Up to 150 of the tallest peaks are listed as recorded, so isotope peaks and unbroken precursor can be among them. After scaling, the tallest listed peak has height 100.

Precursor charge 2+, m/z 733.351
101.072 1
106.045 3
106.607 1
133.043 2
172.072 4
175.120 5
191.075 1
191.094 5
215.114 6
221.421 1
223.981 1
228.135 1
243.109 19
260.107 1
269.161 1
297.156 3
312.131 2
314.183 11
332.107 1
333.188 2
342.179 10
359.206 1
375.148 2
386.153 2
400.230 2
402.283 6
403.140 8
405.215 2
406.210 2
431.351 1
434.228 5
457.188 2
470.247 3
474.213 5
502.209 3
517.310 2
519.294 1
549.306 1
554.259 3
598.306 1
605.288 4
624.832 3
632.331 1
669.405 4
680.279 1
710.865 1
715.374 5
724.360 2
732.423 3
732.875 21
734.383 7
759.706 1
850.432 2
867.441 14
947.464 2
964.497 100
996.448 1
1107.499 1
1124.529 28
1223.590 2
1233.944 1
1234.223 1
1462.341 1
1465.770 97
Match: GGGAVC(cam)PPTAQHASR (prob. 0.99)
Molecular formula: C59H96N22O20S
Calculated mass: 1464.6892 Da
Bond coverage: 9 of 14
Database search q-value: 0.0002
Protein: NADH dehydrogenase-like protein (SRIMR7_36170, A0ABY3ZDP1)
Residues: 313-327
Precursor neutral mass: 1464.687 Da
Order taken from the database: P8-A10, A13-S14
Annotated peaks: 101.072 -> Imm-Q, 133.043 -> Imm-C(cam), 172.072 -> b3, 175.120 -> y1, 215.114 -> a4, 228.135 -> int(GAV), 243.109 -> b4, 260.107 -> int(VC(cam)), 314.183 -> a5, 333.188 -> y3, 342.179 -> b5, 434.228 -> y8^2, 470.247 -> y4, 474.213 -> a6, 502.209 -> b6, 554.259 -> y10-NH3^2, 598.306 -> y5, 867.441 -> y8, 947.464 -> y9-NH3, 964.497 -> y9, 996.448 -> b11, 1107.499 -> y10-NH3, 1124.529 -> y10, 1223.590 -> y11

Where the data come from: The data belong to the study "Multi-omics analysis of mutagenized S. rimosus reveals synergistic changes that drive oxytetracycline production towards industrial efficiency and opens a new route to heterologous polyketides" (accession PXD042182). Sample source (organism): Streptomyces rimosus subsp. rimosus. Experimental condition: material: cells. Peptides were generated by digestion with trypsin. The data come from Q Exactive HF. Processing: isotope clusters collapsed and converted to charge 1; other peaks left as measured.